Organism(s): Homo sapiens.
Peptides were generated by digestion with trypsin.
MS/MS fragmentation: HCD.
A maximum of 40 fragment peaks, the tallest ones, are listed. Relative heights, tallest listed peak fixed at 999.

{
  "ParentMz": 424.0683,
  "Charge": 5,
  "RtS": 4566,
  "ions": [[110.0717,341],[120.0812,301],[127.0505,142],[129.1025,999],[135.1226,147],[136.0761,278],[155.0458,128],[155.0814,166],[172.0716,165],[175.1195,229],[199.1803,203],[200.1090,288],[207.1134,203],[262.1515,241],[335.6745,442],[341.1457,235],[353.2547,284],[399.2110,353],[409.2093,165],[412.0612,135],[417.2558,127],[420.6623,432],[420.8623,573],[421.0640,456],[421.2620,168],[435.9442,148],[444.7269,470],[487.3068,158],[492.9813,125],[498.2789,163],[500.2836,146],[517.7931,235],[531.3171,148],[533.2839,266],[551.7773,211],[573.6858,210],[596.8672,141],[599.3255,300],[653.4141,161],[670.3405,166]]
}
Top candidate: (+43.01)-KLIKDGLIIRKPVTVHSR 0.90
Error: +2.2 ppm
Protein: Large ribosomal subunit protein eL19 (RPL19, P84098)
Neutral mass: 2115.305 Da
Peaks accounted for: y1 at 175.1195; y2 at 262.1515; y3 at 399.2110; y3^2+ at 200.1090; y4 at 498.2789; y5 at 599.3255; y10^2+ at 596.8672; y11^2+ at 653.4141; y11^3+ at 435.9442; y15^3+ at 573.6858; y9-H2O^2+ at 531.3171; prec-NH3^5+ at 420.6623; Imm-H at 110.0717; prec-NH3^5+ M+1 at 420.8623; prec-NH3^5+ M+2 at 421.0640; prec-NH3^5+ M+3 at 421.2620